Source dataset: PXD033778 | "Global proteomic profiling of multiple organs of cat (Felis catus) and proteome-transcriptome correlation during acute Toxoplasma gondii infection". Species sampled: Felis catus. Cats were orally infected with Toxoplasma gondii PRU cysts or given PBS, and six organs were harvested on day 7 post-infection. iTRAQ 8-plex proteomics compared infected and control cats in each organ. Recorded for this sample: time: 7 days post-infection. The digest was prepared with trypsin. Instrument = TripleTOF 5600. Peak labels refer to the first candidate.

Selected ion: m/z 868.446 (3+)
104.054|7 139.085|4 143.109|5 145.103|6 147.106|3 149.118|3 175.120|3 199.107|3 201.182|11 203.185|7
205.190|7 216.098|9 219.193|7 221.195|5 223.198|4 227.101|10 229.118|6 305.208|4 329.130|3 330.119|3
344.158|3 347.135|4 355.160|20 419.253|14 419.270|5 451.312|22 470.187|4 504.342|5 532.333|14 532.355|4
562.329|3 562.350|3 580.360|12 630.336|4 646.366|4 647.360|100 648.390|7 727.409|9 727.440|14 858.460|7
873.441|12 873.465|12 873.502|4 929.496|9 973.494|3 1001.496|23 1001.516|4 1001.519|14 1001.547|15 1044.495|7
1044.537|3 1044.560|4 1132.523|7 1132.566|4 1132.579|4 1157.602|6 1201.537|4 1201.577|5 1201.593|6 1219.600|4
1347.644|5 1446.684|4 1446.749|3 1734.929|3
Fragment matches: {"b3": 647.36, "y1": 451.31, "int PEQ": 355.16, "y3": 727.44, "b6": 1001.52, "b1": 419.25, "b2": 532.33, "b5": 873.47, "y2": 580.36, "int PE": 227.10, "int SQ": 216.10, "y5": 929.50, "y4": 858.46, "Imm-M": 104.05, "y7": 1157.60, "int LD": 229.12, "b8-H2O": 1201.58, "b9": 1347.64, "a2": 504.34, "b8": 1219.60, "b10": 1446.68, "int DPEQ": 470.19, "tag ion": 305.21, "int QMS": 347.14, "b3-NH3": 630.34, "b7": 1132.57, "int PE-CO": 199.11, "y2-H2O": 562.35, "y6": 1044.54}
Plausible peptides:
* (+304.21)-NLDPEQMSQVLDAMFEK(+304.21)	very strong, 99%
Backbone bonds with an ion: 15 of 16; Taxon: Felis catus; Neutral mass: 2602.316 Da; Residues whose order the peaks leave open: P4-E5